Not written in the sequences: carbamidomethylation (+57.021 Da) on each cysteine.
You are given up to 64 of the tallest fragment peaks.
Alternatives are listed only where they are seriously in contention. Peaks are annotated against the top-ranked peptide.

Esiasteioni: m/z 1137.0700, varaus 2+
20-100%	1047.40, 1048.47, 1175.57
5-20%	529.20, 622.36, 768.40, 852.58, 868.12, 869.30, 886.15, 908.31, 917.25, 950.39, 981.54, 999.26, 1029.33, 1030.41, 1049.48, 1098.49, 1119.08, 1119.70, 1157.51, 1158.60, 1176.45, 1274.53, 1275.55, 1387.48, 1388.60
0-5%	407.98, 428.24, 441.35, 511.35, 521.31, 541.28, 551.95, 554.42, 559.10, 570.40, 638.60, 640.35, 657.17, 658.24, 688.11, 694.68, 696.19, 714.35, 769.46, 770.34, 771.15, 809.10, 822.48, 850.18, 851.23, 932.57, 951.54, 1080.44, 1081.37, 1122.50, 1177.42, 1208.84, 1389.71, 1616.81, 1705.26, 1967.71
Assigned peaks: 714.35 = y6, 1616.81 = b14
Sequence: NNRISCIHNDSFTGLRNVR
Chance of being right: 25%
Alternatives: M[Dioxidation]SETAPAETATPAPVEKSPAKK 15%

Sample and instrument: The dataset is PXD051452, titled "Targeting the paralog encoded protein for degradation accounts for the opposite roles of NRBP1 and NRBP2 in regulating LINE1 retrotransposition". Species: Homo sapiens. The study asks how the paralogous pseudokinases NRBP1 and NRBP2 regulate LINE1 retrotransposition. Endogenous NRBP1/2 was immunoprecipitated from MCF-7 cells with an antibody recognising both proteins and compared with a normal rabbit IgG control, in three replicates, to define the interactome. CHAPS lysis, anti-NRBP1/2 or IgG immunoprecipitation on Protein G Dynabeads, 4–12% Bis-Tris gel, in-gel trypsin digestion; nanoLC C18 on LTQ Orbitrap XL (TOP5) or Orbitrap Elite (TOP25), data-dependent acquisition. Sample details: strain: MCF-7; material: cells; extract: immunoprecipitate, in-gel trypsin digest. Peptides were produced with trypsin as the protease. The fragment scans are low resolution (about ±0.5 m/z).